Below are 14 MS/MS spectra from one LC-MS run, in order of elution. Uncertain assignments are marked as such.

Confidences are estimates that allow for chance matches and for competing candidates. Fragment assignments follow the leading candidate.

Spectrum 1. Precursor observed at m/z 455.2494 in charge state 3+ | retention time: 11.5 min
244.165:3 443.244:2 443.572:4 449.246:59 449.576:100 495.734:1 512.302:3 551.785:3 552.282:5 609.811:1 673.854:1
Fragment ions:
  244.165 y2
  512.302 y8^2
  495.734 b8-NH3^2
  551.785 b9-H2O^2
  552.282 b9-NH3^2
  449.246 prec-H2O^3
  449.576 prec-NH3^3
Best candidate: QPDVRHHHLPK
ID confidence: tentative, 60%
Alternative assignments: anything else [tentative, 40%]

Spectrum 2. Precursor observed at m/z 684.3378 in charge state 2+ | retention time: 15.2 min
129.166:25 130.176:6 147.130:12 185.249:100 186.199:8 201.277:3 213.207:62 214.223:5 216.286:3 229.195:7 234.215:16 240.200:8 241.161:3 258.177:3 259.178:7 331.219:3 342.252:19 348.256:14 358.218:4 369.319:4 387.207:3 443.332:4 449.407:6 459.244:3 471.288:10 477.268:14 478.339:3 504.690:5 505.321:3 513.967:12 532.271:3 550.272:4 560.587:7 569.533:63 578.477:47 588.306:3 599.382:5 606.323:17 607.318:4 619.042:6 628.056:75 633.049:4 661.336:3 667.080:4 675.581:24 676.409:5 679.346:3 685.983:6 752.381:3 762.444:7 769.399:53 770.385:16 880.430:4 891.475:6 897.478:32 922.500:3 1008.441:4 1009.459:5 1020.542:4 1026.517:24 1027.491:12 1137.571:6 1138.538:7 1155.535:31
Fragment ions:
  1155.535 y9
  1009.459 y8-NH3
Best candidate: IVEEKYEENSK
ID confidence: tentative, 60%
Alternative assignments: anything else [tentative, 40%]

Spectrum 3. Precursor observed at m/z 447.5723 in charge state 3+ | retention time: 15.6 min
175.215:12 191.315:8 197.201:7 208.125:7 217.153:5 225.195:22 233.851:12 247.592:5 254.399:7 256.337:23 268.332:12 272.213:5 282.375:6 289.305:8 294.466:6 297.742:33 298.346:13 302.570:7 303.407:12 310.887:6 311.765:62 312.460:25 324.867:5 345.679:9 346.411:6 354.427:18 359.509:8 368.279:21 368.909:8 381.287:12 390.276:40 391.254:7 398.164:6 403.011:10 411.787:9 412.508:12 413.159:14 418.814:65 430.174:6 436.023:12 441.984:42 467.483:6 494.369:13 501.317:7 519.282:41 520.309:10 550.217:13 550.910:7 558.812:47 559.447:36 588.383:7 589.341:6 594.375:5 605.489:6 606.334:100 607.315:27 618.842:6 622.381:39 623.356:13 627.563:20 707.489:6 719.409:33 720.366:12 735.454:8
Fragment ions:
  558.812 y9^2
Best candidate: SHRLQLSETNR
ID confidence: tentative, 60%
Alternative assignments: anything else [tentative, 40%]

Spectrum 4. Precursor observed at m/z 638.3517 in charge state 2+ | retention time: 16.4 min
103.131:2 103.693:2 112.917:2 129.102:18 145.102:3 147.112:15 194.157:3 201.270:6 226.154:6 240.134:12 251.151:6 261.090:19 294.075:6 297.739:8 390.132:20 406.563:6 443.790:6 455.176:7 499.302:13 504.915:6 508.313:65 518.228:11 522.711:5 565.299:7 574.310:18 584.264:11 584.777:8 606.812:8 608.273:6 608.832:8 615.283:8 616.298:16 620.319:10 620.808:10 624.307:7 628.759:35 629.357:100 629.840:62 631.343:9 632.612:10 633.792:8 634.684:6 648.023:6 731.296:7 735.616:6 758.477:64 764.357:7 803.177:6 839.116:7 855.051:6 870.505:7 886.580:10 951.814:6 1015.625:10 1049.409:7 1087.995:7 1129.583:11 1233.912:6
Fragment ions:
  147.112 y1
  758.477 y7
  886.580 y8
  443.790 y8^2
  1015.625 y9
  508.313 y9^2
  261.090 b2
  390.132 b3
  518.228 b4
  615.283 b5
  1129.583 b10
  565.299 b10^2
  129.102 y1-H2O
  499.302 y9-H2O^2
  629.357 prec-H2O^2
  629.840 prec-NH3^2
  226.154 KP internal
Best candidate: MEEKPSKVSLK
ID confidence: firm, 98%
Elemental formula: C55H98N14O18S; Error: -1.2 ppm

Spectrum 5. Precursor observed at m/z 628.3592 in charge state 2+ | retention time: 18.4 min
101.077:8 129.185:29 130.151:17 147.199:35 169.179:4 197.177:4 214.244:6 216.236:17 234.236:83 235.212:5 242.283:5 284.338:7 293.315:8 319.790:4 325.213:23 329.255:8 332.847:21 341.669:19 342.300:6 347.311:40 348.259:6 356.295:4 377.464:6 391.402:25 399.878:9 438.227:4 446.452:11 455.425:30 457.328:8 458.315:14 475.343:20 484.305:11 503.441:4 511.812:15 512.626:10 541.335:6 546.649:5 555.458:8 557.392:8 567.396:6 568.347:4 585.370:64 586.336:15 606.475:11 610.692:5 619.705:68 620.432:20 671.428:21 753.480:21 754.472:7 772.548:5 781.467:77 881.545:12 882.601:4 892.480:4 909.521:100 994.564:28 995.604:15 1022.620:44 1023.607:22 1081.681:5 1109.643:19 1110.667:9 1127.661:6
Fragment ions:
  892.480 b8-NH3
Best candidate: RAQQTPVQLSK
ID confidence: tentative, 60%
Alternative assignments: anything else [tentative, 40%]

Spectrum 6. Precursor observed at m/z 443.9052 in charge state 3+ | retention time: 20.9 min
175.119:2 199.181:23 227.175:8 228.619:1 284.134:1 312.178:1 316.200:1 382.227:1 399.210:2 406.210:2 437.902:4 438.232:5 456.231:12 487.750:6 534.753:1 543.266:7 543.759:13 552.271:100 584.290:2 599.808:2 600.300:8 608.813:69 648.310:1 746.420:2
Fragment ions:
  175.119 y1
  312.178 y2
  399.210 y3
  456.231 y4
  228.619 y4^2
  584.290 y5
  487.750 y8^2
  552.271 y9^2
  608.813 y10^2
  406.210 y10^3
  227.175 b2
  746.420 b6
  284.134 y5-NH3^2
  543.266 y9-H2O^2
  543.759 y9-NH3^2
  599.808 y10-H2O^2
  600.300 y10-NH3^2
  199.181 a2
  437.902 prec-H2O^3
  438.232 prec-NH3^3
Best candidate: LLERFSQGSHR
ID confidence: firm, 99%
Elemental formula: C57H92N20O17; Error: -0.9 ppm

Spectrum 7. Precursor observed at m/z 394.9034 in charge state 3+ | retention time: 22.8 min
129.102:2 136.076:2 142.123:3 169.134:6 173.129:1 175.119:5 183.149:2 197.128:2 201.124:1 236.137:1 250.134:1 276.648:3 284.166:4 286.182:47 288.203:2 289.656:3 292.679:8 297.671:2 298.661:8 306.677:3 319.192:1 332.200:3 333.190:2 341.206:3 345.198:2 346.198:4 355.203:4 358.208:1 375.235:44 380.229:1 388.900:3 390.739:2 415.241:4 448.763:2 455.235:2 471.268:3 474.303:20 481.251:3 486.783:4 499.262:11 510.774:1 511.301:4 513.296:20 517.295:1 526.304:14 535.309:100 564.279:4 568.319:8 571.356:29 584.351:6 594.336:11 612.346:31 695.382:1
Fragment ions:
  175.119 y1
  288.203 y2
  375.235 y3
  474.303 y4
  571.356 y5
  286.182 y5^2
  486.783 y9^2
  535.309 y10^2
  511.301 b5
  612.346 b6
  306.677 b6^2
  355.203 b7^2
  358.208 y3-NH3
  526.304 y10-H2O^2
  594.336 b6-H2O
  297.671 b6-H2O^2
  346.198 b7-H2O^2
  183.149 a2
  584.351 a6
  388.900 prec-H2O^3
  169.134 PV-CO internal
  173.129 SI-CO internal
  197.128 PV internal
  201.124 SI internal
  499.262 PRSGT internal
Best candidate: IPRSGTPVSIR
ID confidence: firm, 99%
Elemental formula: C51H91N17O15; Error: +0.3 ppm

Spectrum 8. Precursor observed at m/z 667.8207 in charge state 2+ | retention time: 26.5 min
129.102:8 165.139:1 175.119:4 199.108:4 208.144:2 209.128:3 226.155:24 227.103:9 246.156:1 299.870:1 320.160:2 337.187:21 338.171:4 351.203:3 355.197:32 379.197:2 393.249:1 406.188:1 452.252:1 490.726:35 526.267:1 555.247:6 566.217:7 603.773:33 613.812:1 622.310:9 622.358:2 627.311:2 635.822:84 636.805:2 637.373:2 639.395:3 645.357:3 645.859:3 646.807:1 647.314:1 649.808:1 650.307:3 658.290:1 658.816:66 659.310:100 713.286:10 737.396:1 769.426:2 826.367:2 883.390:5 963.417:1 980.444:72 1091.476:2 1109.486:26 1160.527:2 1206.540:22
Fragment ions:
  175.119 y1
  246.156 y2
  406.188 y3
  566.217 y4
  713.286 y5
  826.367 y6
  883.390 y7
  980.444 y8
  490.726 y8^2
  1109.486 y9
  555.247 y9^2
  1206.540 y10
  603.773 y10^2
  226.155 b2
  355.197 b3
  452.252 b4
  622.358 b6
  769.426 b7
  1160.527 b10
  963.417 y8-NH3
  1091.476 y9-H2O
  208.144 b2-H2O
  209.128 b2-NH3
  337.187 b3-H2O
  338.171 b3-NH3
  658.816 prec-H2O^2
  659.310 prec-NH3^2
  199.108 PE-CO internal
  227.103 PE internal
Best candidate: KPEPGLFC(cam)C(cam)AR
ID confidence: firm, 99%
Elemental formula: C57H91N17O16S2; Error: -0.2 ppm

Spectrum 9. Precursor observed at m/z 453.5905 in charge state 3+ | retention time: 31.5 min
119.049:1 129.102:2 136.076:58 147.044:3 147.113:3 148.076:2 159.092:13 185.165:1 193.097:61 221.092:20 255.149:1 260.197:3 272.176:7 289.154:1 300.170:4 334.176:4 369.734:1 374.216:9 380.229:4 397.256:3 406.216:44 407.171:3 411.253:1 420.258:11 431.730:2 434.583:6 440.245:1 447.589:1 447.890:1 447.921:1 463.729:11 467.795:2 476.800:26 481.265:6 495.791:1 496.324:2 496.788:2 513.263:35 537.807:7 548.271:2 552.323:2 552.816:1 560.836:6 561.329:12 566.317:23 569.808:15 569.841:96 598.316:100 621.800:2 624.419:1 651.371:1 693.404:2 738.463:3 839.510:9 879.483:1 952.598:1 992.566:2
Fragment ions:
  147.113 y1
  260.197 y2
  397.256 y3
  496.324 y4
  624.419 y5
  738.463 y6
  369.734 y6^2
  839.510 y7
  420.258 y7^2
  952.598 y8
  476.800 y8^2
  569.841 y9^2
  651.371 y10^2
  434.583 y10^3
  221.092 b2
  407.171 b3
  129.102 y1-H2O
  380.229 y3-NH3
  411.253 y7-H2O^2
  467.795 y8-H2O^2
  560.836 y9-H2O^2
  561.329 y9-NH3^2
  598.316 b10-NH3^2
  193.097 a2
  447.589 prec-H2O^3
  272.176 WL-CO internal
  300.170 WL internal
  136.076 imm Y
  159.092 imm W
  447.921 prec-H2O^3 M+1
Best candidate: GYWLTNKVHIK
ID confidence: firm, 99%
Elemental formula: C65H99N17O15; Error: -0.7 ppm

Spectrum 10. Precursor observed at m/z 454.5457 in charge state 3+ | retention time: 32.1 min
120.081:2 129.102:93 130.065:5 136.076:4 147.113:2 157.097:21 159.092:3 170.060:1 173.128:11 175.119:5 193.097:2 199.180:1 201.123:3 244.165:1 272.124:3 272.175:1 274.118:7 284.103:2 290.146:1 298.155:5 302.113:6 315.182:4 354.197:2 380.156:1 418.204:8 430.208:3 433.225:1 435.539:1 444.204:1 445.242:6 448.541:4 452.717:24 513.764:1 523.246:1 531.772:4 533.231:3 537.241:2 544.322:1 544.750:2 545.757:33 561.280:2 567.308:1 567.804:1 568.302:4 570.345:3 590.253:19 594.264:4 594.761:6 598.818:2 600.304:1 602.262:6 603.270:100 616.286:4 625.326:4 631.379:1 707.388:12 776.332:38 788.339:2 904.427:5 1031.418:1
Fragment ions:
  175.119 y1
  290.146 y2
  418.204 y3
  533.231 y4
  590.253 y5
  776.332 y6
  904.427 y7
  452.717 y7^2
  545.757 y8^2
  603.270 y9^2
  435.539 y10^3
  157.097 b2
  272.124 b3
  594.264 b10^2
  380.156 y6-NH3^2
  444.204 y7-NH3^2
  537.241 y8-NH3^2
  594.761 y9-NH3^2
  129.102 a2
  448.541 prec-H2O^3
  274.118 DW-CO internal
  302.113 DW internal
  315.182 WK internal
  430.208 DWK internal
  616.286 DWKW internal
  159.092 imm W
Best candidate: GVDWKWGDQDR
ID confidence: firm, 99%
Elemental formula: C60H84N18O19; Error: -0.5 ppm

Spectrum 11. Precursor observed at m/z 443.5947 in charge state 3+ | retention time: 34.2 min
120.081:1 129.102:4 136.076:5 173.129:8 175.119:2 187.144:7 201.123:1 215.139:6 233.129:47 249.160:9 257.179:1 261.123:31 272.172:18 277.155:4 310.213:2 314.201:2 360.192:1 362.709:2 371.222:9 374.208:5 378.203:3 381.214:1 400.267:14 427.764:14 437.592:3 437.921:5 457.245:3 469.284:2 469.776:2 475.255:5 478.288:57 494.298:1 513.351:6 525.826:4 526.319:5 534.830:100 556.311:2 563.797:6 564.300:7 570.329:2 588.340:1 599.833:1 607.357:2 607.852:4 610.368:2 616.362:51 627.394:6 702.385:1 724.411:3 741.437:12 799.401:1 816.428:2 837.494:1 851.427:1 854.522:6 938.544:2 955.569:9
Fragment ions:
  175.119 y1
  272.172 y2
  400.267 y3
  513.351 y4
  257.179 y4^2
  627.394 y5
  314.201 y5^2
  741.437 y6
  371.222 y6^2
  854.522 y7
  427.764 y7^2
  955.569 y8
  478.288 y8^2
  534.830 y9^2
  616.362 y10^2
  261.123 b2
  374.208 b3
  475.255 b4
  588.340 b5
  702.385 b6
  816.428 b7
  610.368 y5-NH3
  724.411 y6-NH3
  362.709 y6-NH3^2
  837.494 y7-NH3
  938.544 y8-NH3
  469.284 y8-H2O^2
  469.776 y8-NH3^2
  525.826 y9-H2O^2
  526.319 y9-NH3^2
  607.357 y10-H2O^2
  607.852 y10-NH3^2
  457.245 b4-H2O
  570.329 b5-H2O
  799.401 b7-NH3
  233.129 a2
  437.592 prec-H2O^3
  437.921 prec-NH3^3
  187.144 IT-CO internal
  215.139 IT internal
  249.160 YI-CO internal
  277.155 YI internal
  360.192 YIT-H2O internal
  378.203 YIT internal
  136.076 imm Y
Best candidate: PYITINNLKPR
ID confidence: firm, 99%
Elemental formula: C61H101N17O16; Error: +0.8 ppm

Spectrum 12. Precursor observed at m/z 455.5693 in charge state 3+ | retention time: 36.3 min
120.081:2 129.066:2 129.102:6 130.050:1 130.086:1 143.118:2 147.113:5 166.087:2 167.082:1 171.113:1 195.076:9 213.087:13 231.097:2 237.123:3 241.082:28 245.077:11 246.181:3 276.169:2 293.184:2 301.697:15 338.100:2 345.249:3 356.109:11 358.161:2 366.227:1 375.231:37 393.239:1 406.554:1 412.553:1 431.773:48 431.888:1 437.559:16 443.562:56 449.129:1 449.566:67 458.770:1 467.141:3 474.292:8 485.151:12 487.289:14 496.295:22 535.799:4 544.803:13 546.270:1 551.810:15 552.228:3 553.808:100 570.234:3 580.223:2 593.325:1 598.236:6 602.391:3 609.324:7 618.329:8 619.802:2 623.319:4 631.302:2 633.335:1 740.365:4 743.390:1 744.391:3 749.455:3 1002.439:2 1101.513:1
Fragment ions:
  147.113 y1
  246.181 y2
  345.249 y3
  474.292 y4
  602.391 y5
  301.697 y5^2
  749.455 y6
  375.231 y6^2
  431.773 y7^2
  496.295 y8^2
  553.808 y9^2
  618.329 y10^2
  412.553 y10^3
  129.102 y1-H2O
  130.086 y1-NH3
  293.184 y5-NH3^2
  366.227 y6-H2O^2
  487.289 y8-H2O^2
  544.803 y9-H2O^2
  609.324 y10-H2O^2
  241.082 b2-H2O
  356.109 b3-H2O
  485.151 b4-H2O
  598.236 b5-H2O
  1002.439 b8-H2O
  1101.513 b9-H2O
  231.097 a2
  449.566 prec-H2O^3
  245.077 ED internal
  276.169 FK internal
  358.161 DEI internal
  120.081 imm F
Best candidate: EEDEIFKEVVK
ID confidence: firm, 99%
Elemental formula: C61H97N13O22; Error: -0.8 ppm

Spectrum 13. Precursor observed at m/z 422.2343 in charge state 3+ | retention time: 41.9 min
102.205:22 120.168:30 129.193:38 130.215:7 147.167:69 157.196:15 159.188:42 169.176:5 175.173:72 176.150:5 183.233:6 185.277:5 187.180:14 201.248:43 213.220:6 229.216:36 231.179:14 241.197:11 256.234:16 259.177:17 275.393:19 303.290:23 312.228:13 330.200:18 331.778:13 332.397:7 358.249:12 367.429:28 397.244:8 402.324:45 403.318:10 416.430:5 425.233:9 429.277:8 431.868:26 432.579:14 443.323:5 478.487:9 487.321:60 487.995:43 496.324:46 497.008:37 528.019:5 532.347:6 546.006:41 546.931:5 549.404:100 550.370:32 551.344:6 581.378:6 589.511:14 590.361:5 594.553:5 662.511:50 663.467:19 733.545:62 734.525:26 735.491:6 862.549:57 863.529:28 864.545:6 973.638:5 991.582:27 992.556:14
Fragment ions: none made
Best candidate: SSVEEALFVKR
ID confidence: tentative, 60%
Alternative assignments: anything else [tentative, 40%]

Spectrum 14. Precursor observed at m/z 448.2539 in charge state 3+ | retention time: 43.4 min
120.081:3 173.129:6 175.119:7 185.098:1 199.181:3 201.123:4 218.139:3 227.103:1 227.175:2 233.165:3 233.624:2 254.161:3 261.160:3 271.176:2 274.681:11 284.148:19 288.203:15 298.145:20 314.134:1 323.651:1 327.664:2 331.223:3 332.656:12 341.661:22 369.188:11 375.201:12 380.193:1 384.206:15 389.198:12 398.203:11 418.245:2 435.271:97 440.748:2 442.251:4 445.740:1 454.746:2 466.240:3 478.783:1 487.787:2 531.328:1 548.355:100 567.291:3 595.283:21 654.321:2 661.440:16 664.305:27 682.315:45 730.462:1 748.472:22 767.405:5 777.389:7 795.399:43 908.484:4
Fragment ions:
  175.119 y1
  288.203 y2
  435.271 y3
  218.139 y3^2
  548.355 y4
  274.681 y4^2
  661.440 y5
  331.223 y5^2
  748.472 y6
  487.787 y8^2
  254.161 b2
  369.188 b3
  185.098 b3^2
  466.240 b4
  233.624 b4^2
  595.283 b5
  298.145 b5^2
  682.315 b6
  341.661 b6^2
  795.399 b7
  398.203 b7^2
  908.484 b8
  454.746 b8^2
  271.176 y2-NH3
  418.245 y3-NH3
  531.328 y4-NH3
  730.462 y6-H2O
  478.783 y8-H2O^2
  664.305 b6-H2O
  332.656 b6-H2O^2
  777.389 b7-H2O
  389.198 b7-H2O^2
  445.740 b8-H2O^2
  567.291 a5
  654.321 a6
  767.405 a7
  442.251 prec-H2O^3
  173.129 SL-CO internal
  199.181 LL-CO internal
  201.123 SL internal
  227.103 PE internal
  227.175 LL internal
  233.165 LF-CO internal
  261.160 LF internal
  314.134 PES internal
  120.081 imm F
Best candidate: PRDPESLLFLR
ID confidence: firm, 99%
Elemental formula: C61H99N17O17; Error: -0.5 ppm

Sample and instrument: Method used for fragmentation: HCD. Material: synthetic peptides.